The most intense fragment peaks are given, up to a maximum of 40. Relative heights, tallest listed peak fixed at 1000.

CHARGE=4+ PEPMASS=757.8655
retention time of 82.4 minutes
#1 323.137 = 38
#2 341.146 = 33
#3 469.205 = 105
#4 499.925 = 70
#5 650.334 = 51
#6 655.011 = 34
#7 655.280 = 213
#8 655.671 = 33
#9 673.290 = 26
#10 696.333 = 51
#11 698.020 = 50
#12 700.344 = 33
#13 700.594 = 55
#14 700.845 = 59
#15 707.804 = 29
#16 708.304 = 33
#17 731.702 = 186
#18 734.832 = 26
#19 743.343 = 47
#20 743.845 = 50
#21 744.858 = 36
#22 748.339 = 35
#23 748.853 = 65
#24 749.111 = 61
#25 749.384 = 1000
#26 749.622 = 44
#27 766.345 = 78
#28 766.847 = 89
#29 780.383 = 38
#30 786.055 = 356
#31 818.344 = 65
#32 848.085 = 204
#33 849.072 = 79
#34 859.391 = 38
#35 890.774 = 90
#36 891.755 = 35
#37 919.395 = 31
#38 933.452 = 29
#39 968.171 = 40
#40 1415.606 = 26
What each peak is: 650.334 y_12^2+; 749.384 y_14^2+ +PT; 499.925 y_14^3+; 655.011 y_18^3+; 698.020 y_19^3+ +E; 731.702 y_20^3+ +T; 786.055 y_21^3+ +Y; 848.085 y_22^3+ +W; 890.774 y_23^3+ +Q; 933.452 y_24^3+ +Q; 700.344 y_24^4+; 673.290 b_5; 766.345 b_12^2+; 341.146 b_3-H2O; 469.205 b_4-H2O; 655.280 b_5-H2O; 818.344 b_6-H2O; 919.395 b_7-H2O; 1415.606 b_11-NH3; 707.804 b_11-H2O^2+; 708.304 b_11-NH3^2+; 700.594 y_24^4+ M+1; 700.845 y_24^4+ M+2; 766.847 b_12^2+ M+1
Best hit: ETQQWYTETHQVPTPRPGAC[Carbamidomethyl]ITNSAR
Chance of being right: 90%
Next best: none in contention
Molecular formula: C129H198N40O43S
Theoretical neutral mass: 3027.4257 Da
Explained intensity: 80%
Bonds covered: 9 of 25
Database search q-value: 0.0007
Species: Mus musculus
Measured neutral mass: 3027.433 Da

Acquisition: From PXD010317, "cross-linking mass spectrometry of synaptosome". Organism: Mus musculus. Sample details: run type: fraction series; strain: C57BL/6; material: cerebellum; extract: synaptosome fraction; treatment: DSSO cross-linking; fraction: SCX fraction 18. Proteins were digested with trypsin. Spectra were acquired by CID fragmentation; the instrument was LTQ Orbitrap Elite.